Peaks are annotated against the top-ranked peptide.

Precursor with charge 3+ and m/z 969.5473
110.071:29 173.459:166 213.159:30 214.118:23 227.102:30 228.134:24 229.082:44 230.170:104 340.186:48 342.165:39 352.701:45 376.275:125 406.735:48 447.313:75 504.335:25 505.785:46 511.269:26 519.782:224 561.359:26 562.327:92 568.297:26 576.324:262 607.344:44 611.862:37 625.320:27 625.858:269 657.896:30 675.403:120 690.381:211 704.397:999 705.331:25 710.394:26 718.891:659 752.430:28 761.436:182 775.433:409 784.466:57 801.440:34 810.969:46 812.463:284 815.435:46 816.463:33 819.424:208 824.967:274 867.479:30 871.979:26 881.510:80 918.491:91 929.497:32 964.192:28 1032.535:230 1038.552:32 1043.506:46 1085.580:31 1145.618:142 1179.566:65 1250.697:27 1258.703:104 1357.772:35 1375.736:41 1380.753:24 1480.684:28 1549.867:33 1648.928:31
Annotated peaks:
704.40 → y4
718.89 → b11^2
775.43 → b12^2
812.46 → b5
824.97 → b13^2
625.86 → b9^2
576.32 → b8^2
1032.54 → y7
519.78 → b7^2
690.38 → b10^2
819.42 → y5
1145.62 → y8
376.28 → y1
675.40 → b4
1258.70 → y9
230.17 → cleaved tag
918.49 → y6
881.51 → b14^2
447.31 → y2
784.47 → a5
406.74 → b5^2
340.19 → int. PEL
352.70 → y4^2
607.34 → y3
1357.77 → y10
1549.87 → b12
1038.55 → b7
1648.93 → b13
227.10 → int. PE
213.16 → int. LV
110.07 → imm(H)
625.32 → int. PELVEG
568.30 → int. PELVE
561.36 → b3
511.27 → b7-NH3^2
228.13 → int. LN
214.12 → int. NV
Peptide: [TMT6plex]-FALNHPELVEGLVLINVDPC[Carbamidomethyl]AK[TMT6plex]
Probability: 99%
Lower-ranked matches: none
Mods: a TMT 6/10/11-plex tag on the N-terminus, carbamidomethylation on C20 and a TMT 6/10/11-plex tag on K22
Elemental formula: C127[13C]8H218N30[15N]2O36S
Monoisotopic mass: 2905.6141 Da
Precursor error: +2.0 ppm
Cleavages seen: 18 of 21
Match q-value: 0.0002
From protein: Protein NDRG3 (NDRG3, Q9UGV2)

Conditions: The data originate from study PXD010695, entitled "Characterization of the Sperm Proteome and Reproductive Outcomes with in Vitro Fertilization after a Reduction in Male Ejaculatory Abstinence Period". Sample origin: Homo sapiens. Recorded for this sample: material: sperm from semen; clinical group: normal. The protease here was trypsin. Precursors were fragmented using HCD; instrument: Orbitrap Fusion.